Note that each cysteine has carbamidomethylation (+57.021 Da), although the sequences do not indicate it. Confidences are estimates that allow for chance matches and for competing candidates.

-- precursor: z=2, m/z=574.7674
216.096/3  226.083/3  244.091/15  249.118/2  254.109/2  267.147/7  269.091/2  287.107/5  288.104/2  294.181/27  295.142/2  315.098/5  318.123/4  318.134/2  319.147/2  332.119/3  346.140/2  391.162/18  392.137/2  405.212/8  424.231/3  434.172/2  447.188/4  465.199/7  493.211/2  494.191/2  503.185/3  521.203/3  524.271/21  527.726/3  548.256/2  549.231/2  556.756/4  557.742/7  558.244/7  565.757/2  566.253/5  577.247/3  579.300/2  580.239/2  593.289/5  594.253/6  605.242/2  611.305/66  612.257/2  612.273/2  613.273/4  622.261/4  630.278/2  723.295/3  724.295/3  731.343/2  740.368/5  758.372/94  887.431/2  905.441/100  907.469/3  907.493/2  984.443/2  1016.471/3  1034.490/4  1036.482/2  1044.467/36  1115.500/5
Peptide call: NEFFSTEFK
Confidence in the match: 99%
Precursor error: +1.4 ppm
Matched intensity: 72%
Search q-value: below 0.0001
Fragment matches:
216.096/3[a_2]  226.083/3[b_2-H2O]  244.091/15[b_2]  249.118/2[?]  254.109/2[?]  267.147/7[int. FF-CO]  269.091/2[?]  287.107/5[?]  288.104/2[?]  294.181/27[y_2]  295.142/2[int. FF]  315.098/5[?]  318.123/4[?]  318.134/2[?]  319.147/2[?]  332.119/3[?]  346.140/2[?]  391.162/18[b_3]  392.137/2[?]  405.212/8[y_3-H2O]  424.231/3[?]  434.172/2[?]  447.188/4[?]  465.199/7[int. FSTE]  493.211/2[?]  494.191/2[?]  503.185/3[?]  521.203/3[b_4-NH3]  524.271/21[y_4]  527.726/3[?]  548.256/2[?]  549.231/2[?]  556.756/4[?]  557.742/7[?]  558.244/7[?]  565.757/2[precursor-H2O 2+]  566.253/5[precursor-NH3 2+]  577.247/3[?]  579.300/2[?]  580.239/2[?]  593.289/5[y_5-H2O]  594.253/6[?]  605.242/2[?]  611.305/66[y_5]  612.257/2[?]  612.273/2[?]  613.273/4[?]  622.261/4[?]  630.278/2[?]  723.295/3[?]  724.295/3[?]  731.343/2[?]  740.368/5[y_6-H2O]  758.372/94[y_6]  887.431/2[y_7-H2O]  905.441/100[y_7]  907.469/3[?]  907.493/2[?]  984.443/2[?]  1016.471/3[y_8-H2O]  1034.490/4[y_8]  1036.482/2[?]  1044.467/36[?]  1115.500/5[?]

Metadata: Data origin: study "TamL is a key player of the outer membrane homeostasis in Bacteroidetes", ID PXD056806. Sample: Flavobacterium johnsoniae. The sample: medium: CYE medium. The proteins were cleaved with trypsin. Measurements were performed with timsTOF Pro as the instrument.